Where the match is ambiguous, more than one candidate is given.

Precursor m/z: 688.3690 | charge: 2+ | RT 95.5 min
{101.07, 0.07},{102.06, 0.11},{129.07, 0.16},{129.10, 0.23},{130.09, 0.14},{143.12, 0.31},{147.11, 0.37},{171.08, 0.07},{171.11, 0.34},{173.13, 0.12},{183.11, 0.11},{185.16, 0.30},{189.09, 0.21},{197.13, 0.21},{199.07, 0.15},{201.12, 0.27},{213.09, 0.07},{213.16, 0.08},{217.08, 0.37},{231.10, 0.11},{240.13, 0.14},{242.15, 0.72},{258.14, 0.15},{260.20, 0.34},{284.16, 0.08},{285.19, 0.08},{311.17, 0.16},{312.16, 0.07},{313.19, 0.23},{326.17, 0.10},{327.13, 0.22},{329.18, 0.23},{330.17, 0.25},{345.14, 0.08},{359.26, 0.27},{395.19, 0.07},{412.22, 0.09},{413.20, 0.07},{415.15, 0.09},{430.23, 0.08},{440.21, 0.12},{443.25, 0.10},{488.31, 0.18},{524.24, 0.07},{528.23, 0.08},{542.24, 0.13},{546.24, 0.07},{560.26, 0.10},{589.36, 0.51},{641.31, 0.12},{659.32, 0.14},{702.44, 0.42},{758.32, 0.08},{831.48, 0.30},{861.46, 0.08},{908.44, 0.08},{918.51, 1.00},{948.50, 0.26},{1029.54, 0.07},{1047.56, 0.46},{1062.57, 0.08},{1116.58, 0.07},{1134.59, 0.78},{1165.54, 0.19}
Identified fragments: 147.11: y(1), 260.20: y(2), 359.26: y(3), 488.31: y(4), 589.36: y(5), 702.44: y(6), 831.48: y(7), 918.51: y(8), 1047.56: y(9), 1134.59: y(10), 129.07: b(2), 242.15: b(3), 329.18: b(4), 129.10: y(1)-H2O, 130.09: y(1)-NH3, 1029.54: y(9)-H2O, 1116.58: y(10)-H2O, 311.17: b(4)-H2O, 440.21: b(5)-H2O, 101.07: a(2), 143.12: int(GL-CO), 171.11: int(GL), 173.13: int(LS-CO), 183.11: int(LS-H2O), 185.16: int(VL-CO), 189.09: int(SE-CO), 199.07: int(SE-H2O), 201.12: int(LS), 213.09: int(TE-H2O), 213.16: int(VL), 217.08: int(SE), 231.10: int(TE), 240.13: int(GLS-H2O), 258.14: int(GLS), 312.16: int(LSE-H2O), 330.17: int(LSE), 443.25: int(ITEV), 102.06: imm(E)
Peptide: AGLSESEITEVLK (almost certain)
Monoisotopic mass: 1374.7242 Da
Mass error: -0.6 ppm
Share of listed intensity explained: 77%
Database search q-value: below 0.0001
Precursor neutral mass: 1374.723 Da
Residues the ladder does not order: A1-G2

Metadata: This sample is of Dicentrarchus labrax origin. The sample: material: liver; time: 85 days of feeding. Cleaved with trypsin. What were the spectra measured on? Q Exactive.